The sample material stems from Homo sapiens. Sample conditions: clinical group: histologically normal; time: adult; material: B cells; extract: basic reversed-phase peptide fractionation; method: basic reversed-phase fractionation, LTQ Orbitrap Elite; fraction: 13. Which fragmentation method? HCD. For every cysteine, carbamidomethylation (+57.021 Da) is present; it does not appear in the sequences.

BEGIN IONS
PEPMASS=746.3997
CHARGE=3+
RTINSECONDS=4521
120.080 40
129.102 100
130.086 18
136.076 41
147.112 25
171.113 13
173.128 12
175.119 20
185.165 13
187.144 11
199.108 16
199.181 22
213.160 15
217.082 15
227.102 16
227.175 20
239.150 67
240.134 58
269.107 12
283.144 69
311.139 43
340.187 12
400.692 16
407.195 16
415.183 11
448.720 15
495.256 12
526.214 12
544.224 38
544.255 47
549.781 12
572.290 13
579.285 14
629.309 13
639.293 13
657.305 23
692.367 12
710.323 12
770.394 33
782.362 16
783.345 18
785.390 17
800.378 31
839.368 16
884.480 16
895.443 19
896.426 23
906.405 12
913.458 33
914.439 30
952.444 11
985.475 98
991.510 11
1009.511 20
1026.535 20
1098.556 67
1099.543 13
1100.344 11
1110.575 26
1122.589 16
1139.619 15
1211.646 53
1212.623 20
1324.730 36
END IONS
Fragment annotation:
b(2)-H2O++	120.080
y(1)-H2O+	129.102
y(1)-NH3+	130.086
y(1)+	147.112
int. PT-CO	171.113
int. PT	199.108
int. IL-CO	199.181
int. SE	217.082
int. IL	227.175
b(2)-H2O+	239.150
b(2)-NH3+	240.134
int. HM	269.107
b(7)++	400.692
y(3)+	407.195
int. PTSE	415.183
b(8)-NH3++	448.720
int. PTSEE	544.224
y(4)+	544.255
y(9)++	549.781
int. PTSEEI	657.305
b(7)-H2O+	782.362
b(7)-NH3+	783.345
y(6)+	785.390
b(7)+	800.378
b(8)-H2O+	895.443
b(8)-NH3+	896.426
b(8)+	913.458
y(7)+	914.439
y(8)+	985.475
b(9)-NH3+	1009.511
b(9)+	1026.535
y(9)+	1098.556
b(10)-NH3+	1122.589
b(10)+	1139.619
y(10)+	1211.646
y(11)+	1324.730
Potential peptides:
  QKPTSEEILLIAEQLHMEK (prob. 99%)
Molecular formula: C98H165N25O32S; Protein: POU domain, class 2, transcription factor 2 (POU2F2, P09086); Protein's organism: Homo sapiens; Precursor neutral mass: 2236.177 Da